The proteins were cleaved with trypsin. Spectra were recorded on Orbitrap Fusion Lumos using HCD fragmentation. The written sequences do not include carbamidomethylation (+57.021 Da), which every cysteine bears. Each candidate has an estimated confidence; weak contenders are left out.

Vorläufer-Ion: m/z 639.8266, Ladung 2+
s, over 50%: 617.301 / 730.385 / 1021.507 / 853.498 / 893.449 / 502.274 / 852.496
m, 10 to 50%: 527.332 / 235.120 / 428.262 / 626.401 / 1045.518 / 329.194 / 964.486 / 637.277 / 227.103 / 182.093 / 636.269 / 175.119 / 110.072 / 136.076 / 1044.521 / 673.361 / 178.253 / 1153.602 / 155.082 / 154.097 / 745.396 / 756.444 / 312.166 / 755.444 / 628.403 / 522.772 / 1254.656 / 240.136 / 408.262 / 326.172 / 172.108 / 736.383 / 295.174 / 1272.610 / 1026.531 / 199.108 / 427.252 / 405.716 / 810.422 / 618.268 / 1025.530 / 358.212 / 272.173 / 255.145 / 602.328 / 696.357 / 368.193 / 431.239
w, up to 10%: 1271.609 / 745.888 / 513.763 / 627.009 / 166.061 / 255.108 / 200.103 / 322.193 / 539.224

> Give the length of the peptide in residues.
Residue count: 13.

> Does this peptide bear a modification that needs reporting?
No, there is none to report.

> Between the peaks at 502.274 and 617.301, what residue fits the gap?
Observed difference: 115.027. Matching residue: aspartate (D). Residue mass: 115.027.

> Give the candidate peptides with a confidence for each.
  GSIGAYLDANAAR | 99%

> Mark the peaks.
175.119 (y1) | 431.239 (y4) | 502.274 (y5) | 617.301 (y6) | 730.385 (y7) | 893.449 (y8) | 964.486 (y9) | 1021.507 (y10) | 240.136 (b3-H2O) | 368.193 (b5-H2O) | 136.076 (Imm-Y)
Apparently also in the isolation window: QAILPHTGAGDPEVVVGPR (3+, m/z 638.35): 200.103 (b2) | 272.173 (y2) | 329.194 (y3) | 428.262 (y4) | 527.332 (y5) | 626.401 (y6) | 755.444 (y7) | 852.496 (y8)